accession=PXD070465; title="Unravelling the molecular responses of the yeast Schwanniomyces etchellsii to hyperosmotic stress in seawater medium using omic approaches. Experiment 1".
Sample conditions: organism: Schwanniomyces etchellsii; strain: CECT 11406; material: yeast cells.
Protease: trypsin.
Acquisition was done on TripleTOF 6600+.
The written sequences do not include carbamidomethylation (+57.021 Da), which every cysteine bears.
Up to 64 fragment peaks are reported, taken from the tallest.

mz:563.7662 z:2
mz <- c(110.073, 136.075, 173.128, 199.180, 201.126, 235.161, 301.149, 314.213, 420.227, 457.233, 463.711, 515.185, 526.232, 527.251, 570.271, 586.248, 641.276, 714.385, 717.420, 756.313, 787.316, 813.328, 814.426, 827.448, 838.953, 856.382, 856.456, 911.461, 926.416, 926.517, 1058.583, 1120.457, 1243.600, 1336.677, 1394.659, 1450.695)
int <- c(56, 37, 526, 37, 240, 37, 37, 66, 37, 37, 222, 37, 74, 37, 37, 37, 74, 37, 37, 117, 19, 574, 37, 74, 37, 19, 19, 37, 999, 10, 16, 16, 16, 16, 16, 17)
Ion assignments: 641.276 -> y5+, 756.313 -> y6+, 813.328 -> y7+, 926.416 -> y8+, 463.711 -> y8++, 201.126 -> b2+, 314.213 -> b3+, 173.128 -> a2+, 136.075 -> immonium Y
Proposed peptide: SILGDDYESK
ID confidence: probable, 90%
Chemical formula: C48H75N11O20
Share of listed intensity explained: 76%
Residues whose order the peaks leave open: S1-I2, D6-K10